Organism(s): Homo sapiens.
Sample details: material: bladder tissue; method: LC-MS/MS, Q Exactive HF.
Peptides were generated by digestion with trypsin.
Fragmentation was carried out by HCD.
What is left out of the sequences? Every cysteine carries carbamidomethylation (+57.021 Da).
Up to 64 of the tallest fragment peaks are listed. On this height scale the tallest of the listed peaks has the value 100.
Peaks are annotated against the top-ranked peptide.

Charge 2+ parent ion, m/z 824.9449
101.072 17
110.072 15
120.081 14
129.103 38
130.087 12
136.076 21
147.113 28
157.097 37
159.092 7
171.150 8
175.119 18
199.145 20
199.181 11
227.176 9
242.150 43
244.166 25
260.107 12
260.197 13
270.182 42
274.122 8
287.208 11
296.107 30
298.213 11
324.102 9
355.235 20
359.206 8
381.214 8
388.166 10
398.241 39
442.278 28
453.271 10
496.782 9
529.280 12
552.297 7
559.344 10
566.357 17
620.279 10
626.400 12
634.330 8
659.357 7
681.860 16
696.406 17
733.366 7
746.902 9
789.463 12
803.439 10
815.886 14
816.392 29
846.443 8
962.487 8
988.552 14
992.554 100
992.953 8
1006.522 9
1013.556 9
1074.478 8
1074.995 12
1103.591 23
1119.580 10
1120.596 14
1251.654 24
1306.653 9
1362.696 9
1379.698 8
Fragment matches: y1 +K (147.113), y2 +I (260.197), y5 +GEI (559.344), y6 +H (696.406), y9 +PAQ (992.554), y9^2 (496.782), y11 +MQ (1251.654), y13^2 +LQ (746.902), b1 +(+43.01)-L (157.097), b2 +L (270.182), b3 +Q (398.241), b4 +M (529.280), y1-NH3 (130.087), y10-NH3 (1103.591), y10-NH3^2 (552.297), y12-NH3 (1362.696), b3-NH3 (381.214), a1 (129.103), II-CO internal (199.181), II internal (227.176), LQ internal (242.150), QM internal (260.107), QMQ internal (388.166), PAQHGE internal (620.279), immonium Q (101.072), immonium H (110.072)
Best match: (+43.01)-LLQMQPAQHGEIIK
Probability: 0.99
Molecular formula: C72H121N21O21S
Calculated mass: 1647.8767 Da
Mass error: -0.9 ppm
Intensity explained: 53%
Cleavages seen: 9 of 13
Stretches of unproven order: P6-Q8, G10-I12